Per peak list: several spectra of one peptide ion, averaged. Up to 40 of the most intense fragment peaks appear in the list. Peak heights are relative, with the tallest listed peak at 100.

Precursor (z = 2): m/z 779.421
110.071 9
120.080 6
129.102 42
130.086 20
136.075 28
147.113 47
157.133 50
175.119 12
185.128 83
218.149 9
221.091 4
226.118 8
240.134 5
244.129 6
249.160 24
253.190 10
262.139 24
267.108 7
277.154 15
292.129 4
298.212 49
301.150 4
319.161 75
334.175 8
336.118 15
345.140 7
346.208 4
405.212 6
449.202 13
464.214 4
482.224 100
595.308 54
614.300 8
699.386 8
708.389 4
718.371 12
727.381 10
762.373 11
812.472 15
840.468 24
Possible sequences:
1. RGASQNIIPSSTGAAK (90%)
Modifications: none | Calculated mass: 1556.8271 Da | Source protein: Glyceraldehyde-3-phosphate dehydrogenase A (gapA, P0A9B2) | Species: Escherichia coli
What each peak is:
147.113  y1
129.102  y1-H2O
840.468  b8
130.086  y1-NH3
812.472  a8
718.371  y8
727.381  b7
218.149  y2
614.300  b6
699.386  a7
346.208  y4

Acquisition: Species sampled: Escherichia coli. The technique used to fragment the peptides was HCD.